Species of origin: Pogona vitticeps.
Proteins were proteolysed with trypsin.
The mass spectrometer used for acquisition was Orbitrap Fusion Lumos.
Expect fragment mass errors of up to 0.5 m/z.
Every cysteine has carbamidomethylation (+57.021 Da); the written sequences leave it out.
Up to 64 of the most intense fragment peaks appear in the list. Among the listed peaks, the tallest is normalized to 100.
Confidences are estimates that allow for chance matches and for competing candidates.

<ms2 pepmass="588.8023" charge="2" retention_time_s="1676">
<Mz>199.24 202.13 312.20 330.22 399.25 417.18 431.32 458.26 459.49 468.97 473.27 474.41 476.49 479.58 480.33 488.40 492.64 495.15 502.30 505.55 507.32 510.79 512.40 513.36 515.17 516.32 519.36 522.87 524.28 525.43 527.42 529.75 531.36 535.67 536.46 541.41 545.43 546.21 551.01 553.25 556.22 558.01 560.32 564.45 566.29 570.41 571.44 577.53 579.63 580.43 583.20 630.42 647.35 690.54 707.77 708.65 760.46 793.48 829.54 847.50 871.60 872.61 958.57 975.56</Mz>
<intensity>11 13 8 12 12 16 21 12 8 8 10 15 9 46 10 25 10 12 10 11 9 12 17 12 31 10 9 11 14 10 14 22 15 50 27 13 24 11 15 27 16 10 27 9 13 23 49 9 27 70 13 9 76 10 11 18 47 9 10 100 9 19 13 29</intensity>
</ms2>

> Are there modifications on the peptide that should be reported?
No modification to report.

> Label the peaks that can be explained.
431.32 -> y4, 560.32 -> y5, 647.35 -> y6, 760.46 -> y7, 847.50 -> y8, 975.56 -> y9, 488.40 -> y9^2, 545.43 -> y10^2, 202.13 -> b2, 330.22 -> b3, 417.18 -> b4, 958.57 -> y9-NH3, 312.20 -> b3-H2O, 399.25 -> b4-H2O

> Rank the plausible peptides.
SNQSLSEARGK
Posterior probability: 0.99

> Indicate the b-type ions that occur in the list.
b2, b3 and b4.

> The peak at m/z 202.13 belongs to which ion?
The ion b2 accounts for m/z 202.13: the first 2 residues (SN), charge 1+.

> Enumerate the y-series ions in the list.
y4, y5, y6, y7, y8, y9 and y10.

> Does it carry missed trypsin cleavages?
The number of missed sites is 1: after R9.